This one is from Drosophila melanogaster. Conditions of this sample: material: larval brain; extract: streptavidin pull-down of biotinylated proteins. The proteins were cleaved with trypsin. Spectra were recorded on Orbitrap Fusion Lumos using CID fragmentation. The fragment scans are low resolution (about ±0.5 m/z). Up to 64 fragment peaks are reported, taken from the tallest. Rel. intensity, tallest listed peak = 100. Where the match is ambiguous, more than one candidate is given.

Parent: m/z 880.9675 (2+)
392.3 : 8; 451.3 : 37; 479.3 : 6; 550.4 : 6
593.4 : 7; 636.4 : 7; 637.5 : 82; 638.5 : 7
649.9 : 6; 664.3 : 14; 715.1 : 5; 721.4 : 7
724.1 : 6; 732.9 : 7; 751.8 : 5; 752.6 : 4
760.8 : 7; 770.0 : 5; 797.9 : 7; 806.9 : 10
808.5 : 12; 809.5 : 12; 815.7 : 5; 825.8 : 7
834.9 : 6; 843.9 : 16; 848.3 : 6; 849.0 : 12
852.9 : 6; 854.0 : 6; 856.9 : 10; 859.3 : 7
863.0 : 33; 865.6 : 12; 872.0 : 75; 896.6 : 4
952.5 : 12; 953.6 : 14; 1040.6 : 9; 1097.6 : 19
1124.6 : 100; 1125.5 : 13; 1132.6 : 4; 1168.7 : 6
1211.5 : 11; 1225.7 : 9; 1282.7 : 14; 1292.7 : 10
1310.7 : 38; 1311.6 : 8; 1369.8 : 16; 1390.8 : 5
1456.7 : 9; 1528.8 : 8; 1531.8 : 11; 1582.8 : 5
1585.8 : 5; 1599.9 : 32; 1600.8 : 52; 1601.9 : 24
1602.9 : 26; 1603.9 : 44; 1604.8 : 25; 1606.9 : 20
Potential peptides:
1. [TMTpro]-SSGGAGSGSGDSVK[TMTpro] (prob. 99%)
PTMs: a TMTpro tag on the N-terminus and a TMTpro tag on K14
Calculated monoisotopic mass: 1759.9198 Da
Precursor error: +0.4 ppm
Matched intensity: 55%
Bonds covered: 12 of 13
Protein: Chromosomal protein D1 (D1, P22058)
Species: Drosophila melanogaster
Neutral mass: 1759.920 Da
Annotation:
  392.3 b1
  451.3 a2 or y1
  479.3 b2
  550.4 y2
  593.4 b4
  636.4 a5
  637.5 y3
  638.5 y3 iso1
  664.3 b5
  721.4 b6
  808.5 b7
  865.6 b8
  872.0 precursor-H2O++
  896.6 y6
  952.5 b9
  953.6 y7
  1040.6 y8
  1097.6 y9
  1124.6 b11
  1125.5 b11 iso1
  1168.7 y10
  1211.5 b12
  1225.7 y11
  1282.7 y12
  1292.7 b13-H2O
  1310.7 b13
  1311.6 b13 iso1
  1369.8 y13